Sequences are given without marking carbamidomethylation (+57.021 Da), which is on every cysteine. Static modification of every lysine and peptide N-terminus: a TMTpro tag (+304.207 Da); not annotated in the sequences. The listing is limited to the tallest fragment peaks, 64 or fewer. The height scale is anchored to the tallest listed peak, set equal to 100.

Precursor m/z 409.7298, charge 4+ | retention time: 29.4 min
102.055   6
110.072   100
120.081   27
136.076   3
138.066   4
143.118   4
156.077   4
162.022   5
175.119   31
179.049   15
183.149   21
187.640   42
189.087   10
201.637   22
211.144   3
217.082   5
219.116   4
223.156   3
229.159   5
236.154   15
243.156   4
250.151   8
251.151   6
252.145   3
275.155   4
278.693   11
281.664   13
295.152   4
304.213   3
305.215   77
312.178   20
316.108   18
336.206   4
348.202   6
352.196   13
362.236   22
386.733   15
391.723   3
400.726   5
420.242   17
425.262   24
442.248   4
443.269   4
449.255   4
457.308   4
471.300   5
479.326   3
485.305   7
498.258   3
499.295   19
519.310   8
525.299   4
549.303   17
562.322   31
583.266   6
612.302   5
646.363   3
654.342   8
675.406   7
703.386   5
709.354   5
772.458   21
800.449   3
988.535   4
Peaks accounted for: 175.119 y1, 312.178 y2, 425.262 y3, 562.322 y4, 281.664 y4^2, 675.406 y5, 772.458 y6, 386.733 y6^2, 988.535 y8, 549.303 b2, 295.152 y2-NH3, 442.248 y7-H2O^2, 485.305 b2-CH4SO, 800.449 b5-CH4SO, 348.202 PIH internal, 102.055 imm. E, 110.072 imm. H, 305.215 tag ion
Ranked matches:
1) PM(ox)VSEPIHIHR (prob. 0.99)
Molecular formula: C66[13C]7H119N19[15N]2O19S; Share of listed intensity explained: 49%; Cleavages seen: 8 of 10; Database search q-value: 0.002; Protein: Inositol hexakisphosphate and diphosphoinositol-pentakisphosphate kinase 2 (PPIP5K2, O43314); Protein positions: 950-960; Species: Homo sapiens; Precursor neutral mass: 1634.890 Da

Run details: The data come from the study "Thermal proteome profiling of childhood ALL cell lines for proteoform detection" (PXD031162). Origin (species): Homo sapiens. Experimental condition: material: cells; health: childhood B cell precursor acute lymphoblastic leukemia; extract: soluble protein after heat treatment; fraction: 55. Cleaved with trypsin. Spectra were recorded on Q Exactive HF using HCD fragmentation.